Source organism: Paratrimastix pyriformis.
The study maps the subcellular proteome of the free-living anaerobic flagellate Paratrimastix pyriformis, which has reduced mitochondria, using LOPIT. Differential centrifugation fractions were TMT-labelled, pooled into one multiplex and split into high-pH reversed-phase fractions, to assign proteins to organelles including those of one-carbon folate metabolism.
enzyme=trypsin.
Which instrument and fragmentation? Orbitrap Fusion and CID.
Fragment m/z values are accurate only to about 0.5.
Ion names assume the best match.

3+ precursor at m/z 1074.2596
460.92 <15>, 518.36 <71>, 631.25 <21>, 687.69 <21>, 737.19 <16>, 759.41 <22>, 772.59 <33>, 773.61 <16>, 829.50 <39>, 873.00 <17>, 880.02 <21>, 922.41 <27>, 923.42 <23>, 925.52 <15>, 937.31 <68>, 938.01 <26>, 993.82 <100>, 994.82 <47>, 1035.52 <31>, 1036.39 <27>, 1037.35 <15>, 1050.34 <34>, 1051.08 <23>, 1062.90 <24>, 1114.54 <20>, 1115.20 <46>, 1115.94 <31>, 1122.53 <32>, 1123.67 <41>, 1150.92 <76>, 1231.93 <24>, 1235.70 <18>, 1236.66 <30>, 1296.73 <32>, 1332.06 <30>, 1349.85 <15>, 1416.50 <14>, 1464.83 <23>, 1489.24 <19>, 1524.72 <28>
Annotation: 631.25 y6 | 759.41 y7 +Q | 922.41 y8 +Y | 1122.53 y10 +EA | 1235.70 y11 +I | 1150.92 y21^2 | 925.52 y23^3 +K[TMT6plex]D | 460.92 b4^2 | 1035.52 b5 +D | 518.36 b5^2 | 687.69 b8^2 +PQI | 737.19 b9^2 +V | 772.59 b10^2 +A | 937.31 b13^2 +LTD | 993.82 b14^2 +L | 1050.34 b15^2 +I | 1231.93 b18^2 +EAY | 1114.54 b16^2 or b6-H2O
Rank 1: [TMT6plex]-AFK[TMT6plex]DDPQIVALTDLIEAYQASNIAR
How sure: confident
Theoretical neutral mass: 3219.7545 Da
Error: +0.8 ppm
Explained intensity: 52%
Cleavages seen: 12 of 24
Species: Paratrimastix pyriformis
Precursor neutral mass: 3219.757 Da
Order not fixed by the main ion series: A1-F2, K3-D4, P6-I8, L11-D13, E16-A17, A20-R25